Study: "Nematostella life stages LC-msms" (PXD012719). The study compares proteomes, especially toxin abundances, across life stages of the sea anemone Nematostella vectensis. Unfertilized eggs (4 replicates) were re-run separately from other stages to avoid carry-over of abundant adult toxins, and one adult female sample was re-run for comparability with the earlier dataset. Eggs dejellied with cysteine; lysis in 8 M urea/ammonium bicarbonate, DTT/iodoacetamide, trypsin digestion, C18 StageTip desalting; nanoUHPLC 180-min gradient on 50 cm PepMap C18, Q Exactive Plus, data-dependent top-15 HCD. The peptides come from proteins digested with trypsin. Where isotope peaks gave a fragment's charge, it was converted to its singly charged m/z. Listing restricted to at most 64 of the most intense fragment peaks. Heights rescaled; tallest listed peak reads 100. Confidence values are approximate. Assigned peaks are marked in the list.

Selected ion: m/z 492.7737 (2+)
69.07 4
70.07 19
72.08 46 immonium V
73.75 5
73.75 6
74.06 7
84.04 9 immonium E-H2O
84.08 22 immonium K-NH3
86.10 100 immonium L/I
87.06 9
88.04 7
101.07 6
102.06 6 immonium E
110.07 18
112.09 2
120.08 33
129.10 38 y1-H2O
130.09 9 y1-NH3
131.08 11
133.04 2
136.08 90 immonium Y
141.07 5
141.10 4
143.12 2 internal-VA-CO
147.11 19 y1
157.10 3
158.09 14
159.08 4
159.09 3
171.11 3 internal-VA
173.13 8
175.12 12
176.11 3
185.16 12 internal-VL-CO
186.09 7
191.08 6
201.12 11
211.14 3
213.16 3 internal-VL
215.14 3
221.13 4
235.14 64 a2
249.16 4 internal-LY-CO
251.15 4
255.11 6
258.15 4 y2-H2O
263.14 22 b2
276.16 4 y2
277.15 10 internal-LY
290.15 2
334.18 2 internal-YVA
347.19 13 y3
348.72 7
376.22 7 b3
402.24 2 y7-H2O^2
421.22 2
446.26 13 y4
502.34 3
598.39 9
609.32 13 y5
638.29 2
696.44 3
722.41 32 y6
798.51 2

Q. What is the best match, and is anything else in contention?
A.
1. YVLYVAEK, probability 99%

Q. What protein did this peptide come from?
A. acylaminoacyl-peptidase (NEMVEDRAFT_v1g167135, A7S6Q1), residues 160 to 167.

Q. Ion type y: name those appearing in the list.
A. y1, y2, y3, y4, y5 and y6.

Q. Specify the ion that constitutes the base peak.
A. Peak at m/z 86.10, assigned immonium L/I: the immonium ion of leucine or isoleucine.

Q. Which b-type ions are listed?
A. b2 and b3.